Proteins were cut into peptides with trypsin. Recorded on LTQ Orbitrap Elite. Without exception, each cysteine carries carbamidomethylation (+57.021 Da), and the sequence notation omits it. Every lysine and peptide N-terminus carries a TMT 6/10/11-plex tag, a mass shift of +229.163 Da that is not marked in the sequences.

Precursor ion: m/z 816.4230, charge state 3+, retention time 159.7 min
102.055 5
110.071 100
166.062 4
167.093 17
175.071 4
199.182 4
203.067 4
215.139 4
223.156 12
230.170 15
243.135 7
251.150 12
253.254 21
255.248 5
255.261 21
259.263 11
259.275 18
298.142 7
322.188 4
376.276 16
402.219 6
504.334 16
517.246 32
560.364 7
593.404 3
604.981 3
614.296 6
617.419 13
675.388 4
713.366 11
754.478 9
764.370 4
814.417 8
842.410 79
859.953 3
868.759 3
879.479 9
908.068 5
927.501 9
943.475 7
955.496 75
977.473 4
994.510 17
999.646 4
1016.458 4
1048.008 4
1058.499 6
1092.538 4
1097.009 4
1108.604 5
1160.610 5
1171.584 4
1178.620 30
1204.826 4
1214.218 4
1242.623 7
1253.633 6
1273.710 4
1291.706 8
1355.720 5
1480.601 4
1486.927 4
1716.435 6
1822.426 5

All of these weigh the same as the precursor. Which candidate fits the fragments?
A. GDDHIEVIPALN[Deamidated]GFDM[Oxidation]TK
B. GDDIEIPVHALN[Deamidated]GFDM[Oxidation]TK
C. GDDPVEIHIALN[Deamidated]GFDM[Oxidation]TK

Option C, GDDPVEIHIALN[Deamidated]GFDM[Oxidation]TK.

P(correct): 0.99
Marked peaks: 110.071 is imm H, 842.410 is b6, 955.496 is b7, 517.246 is b3, 1178.620 is y9-CH4SO, 994.510 is y7-CH4SO, 376.276 is y1, 230.170 is intact tag, 223.156 is int IH-CO, 251.150 is int IH, 713.366 is b5, 879.479 is y6-CH4SO, 927.501 is a7, 814.417 is a6, 1291.706 is y10-CH4SO, 1242.623 is y9, 560.364 is y3-CH4SO, 943.475 is y6, 243.135 is int EI, 614.296 is b4, 1058.499 is y7, 402.219 is b2, 1355.720 is y10, 102.055 is imm E, 1171.584 is y8, 675.388 is y4-CH4SO, 322.188 is int HIA, 215.139 is int EI-CO, 1092.538 is b8